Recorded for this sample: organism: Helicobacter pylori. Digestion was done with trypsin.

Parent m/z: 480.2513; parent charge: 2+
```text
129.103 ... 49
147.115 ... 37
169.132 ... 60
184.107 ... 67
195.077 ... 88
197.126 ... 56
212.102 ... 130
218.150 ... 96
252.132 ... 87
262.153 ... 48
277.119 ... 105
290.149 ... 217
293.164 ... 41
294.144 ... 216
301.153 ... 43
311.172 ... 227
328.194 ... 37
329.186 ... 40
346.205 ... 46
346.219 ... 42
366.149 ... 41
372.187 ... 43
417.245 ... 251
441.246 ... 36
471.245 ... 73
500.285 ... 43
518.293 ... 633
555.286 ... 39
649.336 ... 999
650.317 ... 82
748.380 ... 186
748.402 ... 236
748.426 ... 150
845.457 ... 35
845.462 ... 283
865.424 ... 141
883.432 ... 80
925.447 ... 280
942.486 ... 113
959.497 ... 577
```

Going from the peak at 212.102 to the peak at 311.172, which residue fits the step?
The spacing of 99.070 matches valine (V), whose residue mass is 99.068.

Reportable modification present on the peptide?
None.

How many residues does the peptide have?
9 residues long.

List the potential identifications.
NPVMTAQAK
Chance of being right: 99%

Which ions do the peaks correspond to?
129.103: y1-H2O; 147.115: y1; 184.107: a2; 195.077: b2-NH3; 212.102: b2; 218.150: y2; 293.164: b3-H2O; 294.144: b3-NH3; 301.153: internal TAQ; 311.172: b3; 329.186: y3-NH3; 346.205: y3; 372.187: internal TAQA; 417.245: y4; 471.245: prec-H2O^2+; 500.285: y5-H2O; 518.293: y5; 649.336: y6; 748.402: y7; 845.457: y8; 959.497: prec

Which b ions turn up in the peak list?
b2 and b3.

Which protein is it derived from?
Cytochrome c-553 (jhp_1148, Q9ZJZ9, Helicobacter pylori), residues 70 to 78.